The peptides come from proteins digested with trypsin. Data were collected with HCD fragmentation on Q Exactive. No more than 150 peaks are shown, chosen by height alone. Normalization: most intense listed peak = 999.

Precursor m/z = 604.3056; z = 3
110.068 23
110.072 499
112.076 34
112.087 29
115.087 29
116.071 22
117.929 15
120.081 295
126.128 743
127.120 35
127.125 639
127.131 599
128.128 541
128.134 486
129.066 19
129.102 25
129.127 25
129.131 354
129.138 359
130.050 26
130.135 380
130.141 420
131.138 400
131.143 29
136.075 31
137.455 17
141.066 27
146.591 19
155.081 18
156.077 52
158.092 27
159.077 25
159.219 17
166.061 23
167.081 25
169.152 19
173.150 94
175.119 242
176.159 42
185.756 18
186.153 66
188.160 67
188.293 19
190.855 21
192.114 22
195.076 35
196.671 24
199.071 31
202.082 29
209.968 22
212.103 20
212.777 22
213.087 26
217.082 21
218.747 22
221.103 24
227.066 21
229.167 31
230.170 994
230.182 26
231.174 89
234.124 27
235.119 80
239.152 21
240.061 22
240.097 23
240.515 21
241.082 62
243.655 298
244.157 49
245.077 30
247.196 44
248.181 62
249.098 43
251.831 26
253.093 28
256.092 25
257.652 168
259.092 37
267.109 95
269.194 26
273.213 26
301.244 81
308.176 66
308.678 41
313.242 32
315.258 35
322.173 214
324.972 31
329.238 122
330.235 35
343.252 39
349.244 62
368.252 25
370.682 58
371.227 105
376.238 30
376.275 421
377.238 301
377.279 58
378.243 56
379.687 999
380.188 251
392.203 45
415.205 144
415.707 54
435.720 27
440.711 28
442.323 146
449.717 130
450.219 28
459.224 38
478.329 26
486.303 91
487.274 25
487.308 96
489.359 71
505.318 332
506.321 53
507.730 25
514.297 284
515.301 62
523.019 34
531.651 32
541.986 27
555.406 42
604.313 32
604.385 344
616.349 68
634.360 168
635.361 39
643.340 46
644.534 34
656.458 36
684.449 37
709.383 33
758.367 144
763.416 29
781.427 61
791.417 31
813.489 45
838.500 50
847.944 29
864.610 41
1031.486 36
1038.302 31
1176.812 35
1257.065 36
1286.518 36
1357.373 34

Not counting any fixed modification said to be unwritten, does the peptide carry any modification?
Yes. To report: a TMT 6/10/11-plex tag on the N-terminus and a TMT 6/10/11-plex tag on K11.

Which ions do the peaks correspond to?
mz,ion
376.275,y1 +K(+229.16)
505.318,y2 +E
634.360,y3 +E
781.427,y4 +F
377.238,b1 +(+229.16)-F
514.297,b2 +H
257.652,b2++
643.340,b3 +E
322.173,b3++
758.367,b4 +D
379.687,b4++
415.205,b5++ +A
487.308,y2-H2O
616.349,y3-H2O
763.416,y4-H2O
370.682,b4-H2O++
449.717,b6-H2O++
349.244,a1
486.303,a2
141.066,int AS-H2O
159.077,int AS
202.082,int SN
217.082,int ED-CO
227.066,int ED-H2O
241.082,int EE-H2O
245.077,int ED
249.098,int HE-H2O
259.092,int EE
267.109,int HE
110.072,imm(H)
120.081,imm(F)
230.170,cleaved tag
126.128,tag reporter
127.120,tag reporter
127.125,tag reporter
127.131,tag reporter
128.128,tag reporter
128.134,tag reporter
129.127,tag reporter
129.131,tag reporter
129.138,tag reporter
130.135,tag reporter
130.141,tag reporter
131.138,tag reporter
131.143,tag reporter
231.174,cleaved tag iso1
377.279,y1 iso1
378.243,b1 iso1
380.188,b4++ iso1
415.707,b5++ iso1
450.219,b6-H2O++ iso1
506.321,y2 iso1
515.301,b2 iso1
635.361,y3 iso1

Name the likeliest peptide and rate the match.
(+229.16)-FHEDASNFEEK(+229.16)
How sure: 0.99

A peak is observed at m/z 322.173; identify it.
You are looking at b3++ at m/z 322.173, which corresponds to the first 3 residues (FHE), charge 2+.